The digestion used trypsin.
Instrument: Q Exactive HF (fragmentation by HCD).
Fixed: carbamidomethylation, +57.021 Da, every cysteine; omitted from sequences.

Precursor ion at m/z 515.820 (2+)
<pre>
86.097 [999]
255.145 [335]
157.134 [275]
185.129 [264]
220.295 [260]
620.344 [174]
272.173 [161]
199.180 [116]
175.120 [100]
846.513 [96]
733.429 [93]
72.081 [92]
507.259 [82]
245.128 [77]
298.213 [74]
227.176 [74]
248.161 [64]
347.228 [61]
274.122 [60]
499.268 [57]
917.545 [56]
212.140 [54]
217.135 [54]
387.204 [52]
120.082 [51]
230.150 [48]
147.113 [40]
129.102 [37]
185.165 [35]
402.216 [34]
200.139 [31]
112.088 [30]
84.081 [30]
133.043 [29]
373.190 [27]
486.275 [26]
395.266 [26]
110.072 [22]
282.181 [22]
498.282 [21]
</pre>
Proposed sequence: LALILCVTK - 0.99
Mods: only the fixed ones; Monoisotopic mass: 1029.6256 Da; Explained intensity: 69%; Order taken from the database: none
Peak annotations:
  72.081 Imm-V
  84.081 Imm-K-NH3
  86.097 Imm-L/I
  129.102 y(1)-H2O
  133.043 Imm-C(cam)
  147.113 y(1)
  157.134 a(2)
  185.129 b(2)
  199.180 internal-LI-CO
  227.176 internal-LI
  230.150 y(2)-H2O
  245.128 y(4)-H2O++
  248.161 y(2)
  274.122 internal-LC
  298.213 b(3)
  347.228 y(3)
  373.190 internal-LCV
  387.204 internal-ILC
  486.275 internal-ILCV
  507.259 y(4)
  620.344 y(5)
  733.429 y(6)
  846.513 y(7)
  917.545 y(8)